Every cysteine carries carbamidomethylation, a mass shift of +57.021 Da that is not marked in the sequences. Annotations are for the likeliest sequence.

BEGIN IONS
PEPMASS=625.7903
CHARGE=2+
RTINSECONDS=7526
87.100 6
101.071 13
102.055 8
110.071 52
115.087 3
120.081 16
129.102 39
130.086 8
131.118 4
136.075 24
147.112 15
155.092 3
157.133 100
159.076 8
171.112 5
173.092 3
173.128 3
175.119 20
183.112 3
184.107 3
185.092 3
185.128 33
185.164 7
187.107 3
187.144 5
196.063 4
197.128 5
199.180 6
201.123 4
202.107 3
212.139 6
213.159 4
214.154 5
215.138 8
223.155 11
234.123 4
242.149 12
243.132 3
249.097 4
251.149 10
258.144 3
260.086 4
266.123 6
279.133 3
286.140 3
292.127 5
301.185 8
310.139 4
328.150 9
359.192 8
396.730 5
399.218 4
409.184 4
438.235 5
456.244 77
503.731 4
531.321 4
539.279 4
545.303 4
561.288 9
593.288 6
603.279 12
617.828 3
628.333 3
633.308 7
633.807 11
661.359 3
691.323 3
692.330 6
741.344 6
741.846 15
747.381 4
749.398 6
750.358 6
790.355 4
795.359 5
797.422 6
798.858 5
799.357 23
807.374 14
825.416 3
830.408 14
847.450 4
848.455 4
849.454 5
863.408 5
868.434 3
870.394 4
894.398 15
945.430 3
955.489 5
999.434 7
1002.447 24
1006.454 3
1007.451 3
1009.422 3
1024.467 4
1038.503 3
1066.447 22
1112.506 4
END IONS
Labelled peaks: {"147.112": "y1", "359.192": "y3", "456.244": "y4", "603.279": "y5", "807.374": "y7", "894.398": "y8", "1009.422": "y9", "1066.447": "y10", "185.128": "b2", "242.149": "b3", "129.102": "y1-H2O", "130.086": "y1-NH3", "438.235": "y4-H2O", "539.279": "y5-CH4SO", "830.408": "y8-CH4SO", "945.430": "y9-CH4SO", "1002.447": "y10-CH4SO", "157.133": "a2", "214.154": "a3", "260.086": "int(GDS)", "286.140": "int(LGD)", "292.127": "int(SGF)", "310.139": "int(PPD)", "120.081": "immonium F"}
Peptide: ALGDSGFM(+15.99)PPDK
Chance of being right: 99%
Not ruled out: none
Mods: oxidation on M8
Formula: C54H83N13O19S
Theoretical neutral mass: 1249.5649 Da
Mass error: +0.9 ppm
Bond coverage: 8 of 11
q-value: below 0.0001

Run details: Sample organism: Danio rerio. Recorded for this sample: material: whole brain homogenate. Proteins were digested with trypsin. The peptides were measured on Q Exactive.